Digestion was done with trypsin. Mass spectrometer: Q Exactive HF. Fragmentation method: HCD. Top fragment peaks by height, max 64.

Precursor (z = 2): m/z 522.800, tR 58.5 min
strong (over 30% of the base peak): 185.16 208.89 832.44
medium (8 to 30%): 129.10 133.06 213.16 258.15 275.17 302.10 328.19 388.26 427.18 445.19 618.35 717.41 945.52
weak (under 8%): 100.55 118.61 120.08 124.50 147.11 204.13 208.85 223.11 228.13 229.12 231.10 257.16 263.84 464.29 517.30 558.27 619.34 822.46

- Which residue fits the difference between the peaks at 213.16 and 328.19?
  gap=115.03; residue=aspartate (D); residue mass=115.03

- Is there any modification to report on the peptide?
  Modifications to report: none.

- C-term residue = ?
  K (lysine).

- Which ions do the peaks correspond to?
  129.10 [y1-H2O] | 147.11 [y1] | 185.16 [a2] | 213.16 [b2] | 229.12 [LD internal] | 231.10 [TE internal] | 257.16 [y2-H2O] | 258.15 [y2-NH3] | 275.17 [y2] | 328.19 [b3] | 388.26 [y3] | 445.19 [DVTE internal] | 517.30 [y4] | 618.35 [y5] | 717.41 [y6] | 832.44 [y7] | 945.52 [y8]

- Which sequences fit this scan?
  VLDVTEIQK
Estimated confidence: high

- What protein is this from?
  3-hydroxyacyl-[acyl-carrier-protein] dehydratase FabZ (fabZ, A0A3S6QN59, Liquorilactobacillus hordei), residues 2 to 10.